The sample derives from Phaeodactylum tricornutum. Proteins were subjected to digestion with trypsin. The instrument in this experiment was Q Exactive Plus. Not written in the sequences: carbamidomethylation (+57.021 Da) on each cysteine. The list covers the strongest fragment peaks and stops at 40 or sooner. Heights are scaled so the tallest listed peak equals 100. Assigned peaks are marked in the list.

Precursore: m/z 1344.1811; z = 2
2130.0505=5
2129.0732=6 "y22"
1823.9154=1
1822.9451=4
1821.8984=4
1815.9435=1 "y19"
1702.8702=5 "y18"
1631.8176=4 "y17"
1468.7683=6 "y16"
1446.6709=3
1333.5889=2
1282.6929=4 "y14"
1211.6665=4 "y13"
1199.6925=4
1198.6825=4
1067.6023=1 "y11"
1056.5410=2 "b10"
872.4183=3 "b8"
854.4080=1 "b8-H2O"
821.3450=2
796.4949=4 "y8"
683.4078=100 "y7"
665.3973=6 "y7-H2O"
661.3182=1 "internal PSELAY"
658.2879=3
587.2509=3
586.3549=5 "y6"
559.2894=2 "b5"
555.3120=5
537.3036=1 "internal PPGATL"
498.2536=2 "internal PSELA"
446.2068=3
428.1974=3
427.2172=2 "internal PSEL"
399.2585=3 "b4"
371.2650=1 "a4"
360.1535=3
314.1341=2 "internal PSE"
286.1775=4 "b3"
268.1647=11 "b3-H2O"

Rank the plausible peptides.
* ATLICPSELAYGEAGSGDVIPPGATLK	0.99

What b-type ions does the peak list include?
b3, b4, b5, b8 and b10.

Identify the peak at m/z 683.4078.
m/z 683.4078 = y7; the last 7 residues (PPGATLK), charge 1+.

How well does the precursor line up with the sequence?
The error is -1.8 ppm relative to the theoretical m/z of 1344.1835.

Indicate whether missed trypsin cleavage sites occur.
None were missed.